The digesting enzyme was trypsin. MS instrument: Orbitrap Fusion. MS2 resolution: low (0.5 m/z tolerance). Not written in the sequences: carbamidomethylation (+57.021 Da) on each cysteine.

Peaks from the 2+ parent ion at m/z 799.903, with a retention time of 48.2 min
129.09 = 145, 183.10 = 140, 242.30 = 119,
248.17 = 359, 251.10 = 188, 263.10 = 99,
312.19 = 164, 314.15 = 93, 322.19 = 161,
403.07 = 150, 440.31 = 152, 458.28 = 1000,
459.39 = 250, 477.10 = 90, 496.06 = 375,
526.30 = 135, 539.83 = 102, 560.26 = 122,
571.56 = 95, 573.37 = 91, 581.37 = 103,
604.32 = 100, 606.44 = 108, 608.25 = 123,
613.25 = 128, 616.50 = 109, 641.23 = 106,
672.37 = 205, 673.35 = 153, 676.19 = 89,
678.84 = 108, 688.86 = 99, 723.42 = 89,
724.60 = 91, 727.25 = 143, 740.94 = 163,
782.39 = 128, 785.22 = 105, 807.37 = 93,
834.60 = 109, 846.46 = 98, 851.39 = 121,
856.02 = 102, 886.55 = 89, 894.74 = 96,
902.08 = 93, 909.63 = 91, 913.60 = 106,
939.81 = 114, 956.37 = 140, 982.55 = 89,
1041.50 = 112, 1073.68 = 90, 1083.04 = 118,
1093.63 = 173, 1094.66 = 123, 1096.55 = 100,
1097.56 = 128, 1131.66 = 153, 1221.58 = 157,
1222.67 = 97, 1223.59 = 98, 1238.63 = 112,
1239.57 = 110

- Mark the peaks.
  248.17	y2
458.28	y4
571.56	y5
672.37	y6
913.60	y8
1073.68	y9
322.19	b3
526.30	b5
1238.63	b11
129.09	y1-H2O
440.31	y4-H2O
1221.58	b11-NH3
459.39	y4 13C
1222.67	b11-NH3 13C
1239.57	b11 13C

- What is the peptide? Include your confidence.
  SSM(ox)FGCQLTIPITK
Match probability: 99%